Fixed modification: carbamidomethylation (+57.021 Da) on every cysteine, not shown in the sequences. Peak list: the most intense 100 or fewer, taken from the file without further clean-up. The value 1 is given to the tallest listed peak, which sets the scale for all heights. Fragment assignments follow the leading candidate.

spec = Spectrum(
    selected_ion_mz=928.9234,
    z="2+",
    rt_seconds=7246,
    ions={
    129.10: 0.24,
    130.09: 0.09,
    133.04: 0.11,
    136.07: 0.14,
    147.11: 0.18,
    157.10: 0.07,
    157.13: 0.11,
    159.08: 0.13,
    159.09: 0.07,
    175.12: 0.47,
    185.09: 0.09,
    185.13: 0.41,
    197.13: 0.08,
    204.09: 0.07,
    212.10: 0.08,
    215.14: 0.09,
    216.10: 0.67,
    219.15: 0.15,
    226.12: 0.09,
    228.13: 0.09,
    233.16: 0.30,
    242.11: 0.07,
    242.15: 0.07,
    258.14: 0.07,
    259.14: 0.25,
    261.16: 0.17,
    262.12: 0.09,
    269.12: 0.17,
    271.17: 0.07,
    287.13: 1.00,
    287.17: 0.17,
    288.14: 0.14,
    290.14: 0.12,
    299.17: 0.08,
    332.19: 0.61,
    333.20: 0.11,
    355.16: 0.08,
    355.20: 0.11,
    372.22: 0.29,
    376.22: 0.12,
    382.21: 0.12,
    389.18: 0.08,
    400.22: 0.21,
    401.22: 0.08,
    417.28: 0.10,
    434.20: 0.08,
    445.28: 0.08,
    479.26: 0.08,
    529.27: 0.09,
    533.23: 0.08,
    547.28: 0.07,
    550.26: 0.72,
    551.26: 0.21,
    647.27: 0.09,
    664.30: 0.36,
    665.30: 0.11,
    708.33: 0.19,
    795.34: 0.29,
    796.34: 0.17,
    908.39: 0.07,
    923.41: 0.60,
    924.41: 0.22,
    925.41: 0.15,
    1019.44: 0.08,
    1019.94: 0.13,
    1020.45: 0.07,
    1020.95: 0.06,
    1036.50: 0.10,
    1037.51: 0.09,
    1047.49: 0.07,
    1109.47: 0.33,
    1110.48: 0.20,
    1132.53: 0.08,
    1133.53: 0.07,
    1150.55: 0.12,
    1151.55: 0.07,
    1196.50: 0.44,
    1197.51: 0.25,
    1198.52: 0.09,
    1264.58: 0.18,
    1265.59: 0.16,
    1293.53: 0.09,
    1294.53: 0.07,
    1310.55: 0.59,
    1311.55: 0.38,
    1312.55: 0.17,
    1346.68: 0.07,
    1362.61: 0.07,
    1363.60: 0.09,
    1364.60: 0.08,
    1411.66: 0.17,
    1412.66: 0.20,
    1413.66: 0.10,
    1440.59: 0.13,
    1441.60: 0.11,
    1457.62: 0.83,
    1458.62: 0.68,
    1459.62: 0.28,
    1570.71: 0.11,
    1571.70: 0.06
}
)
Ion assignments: y1 at 175.12 | y2 at 290.14 | y4 at 550.26 | y5 at 664.30 | y6 at 795.34 | y7 at 923.41 | y8 at 1109.47 | y9 at 1196.50 | y10 at 1310.55 | y11 at 1457.62 | y12 at 1570.71 | b2 at 159.08 | b3 at 216.10 | b4 at 287.13 | b5 at 400.22 | b6 at 547.28 | y4-NH3 at 533.23 | y5-NH3 at 647.27 | y10-NH3 at 1293.53 | y11-NH3 at 1440.59 | b4-H2O at 269.12 | b5-H2O at 382.21 | b6-H2O at 529.27 | a4 at 259.14 | a5 at 372.22 | int AI-CO at 157.13 | int AI at 185.13 | int NP at 212.10 | int IF-CO at 233.16 | int GAI at 242.15 | int IF at 261.16 | int FN at 262.12 | int GGAI at 299.17 | int AIF at 332.19 | imm. Y at 136.07 | imm. W at 159.09 | b4 iso1 at 288.14 | int AIF iso1 at 333.20 | b5 iso1 at 401.22 | y4 iso1 at 551.26 | y5 iso1 at 665.30 | y6 iso1 at 796.34 | y7 iso1 at 924.41 | y7 iso2 at 925.41 | y8 iso1 at 1110.48 | y9 iso1 at 1197.51 | y9 iso2 at 1198.52 | y10-NH3 iso1 at 1294.53 | y10 iso1 at 1311.55 | y10 iso2 at 1312.55 | y11-NH3 iso1 at 1441.60 | y11 iso1 at 1458.62 | y11 iso2 at 1459.62 | y12 iso1 at 1571.70
Proposed sequence: TGGAIFNSWQMNPYDR [99%]
Elemental formula: C82H117N23O25S
Monoisotopic mass: 1855.8312 Da
Backbone bonds with an ion: 13 of 15
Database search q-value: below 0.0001
Protein match: ATP-dependent RNA helicase (DDX1, A0A671WIC3)
Protein positions: 83-98
Species: Sparus aurata
Neutral mass: 1855.832 Da
Stretches of unproven order: T1-G2, P13-Y14

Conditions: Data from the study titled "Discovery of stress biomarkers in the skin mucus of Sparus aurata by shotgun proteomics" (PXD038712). The sample derives from Sparus aurata. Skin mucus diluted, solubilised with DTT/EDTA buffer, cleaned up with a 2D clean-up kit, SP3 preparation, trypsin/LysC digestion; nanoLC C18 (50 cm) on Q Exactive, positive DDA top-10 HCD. Recorded for this sample: material: skin mucus; treatment: hypoxia. Proteins were digested with trypsin. Measurements were performed with Q Exactive as the instrument.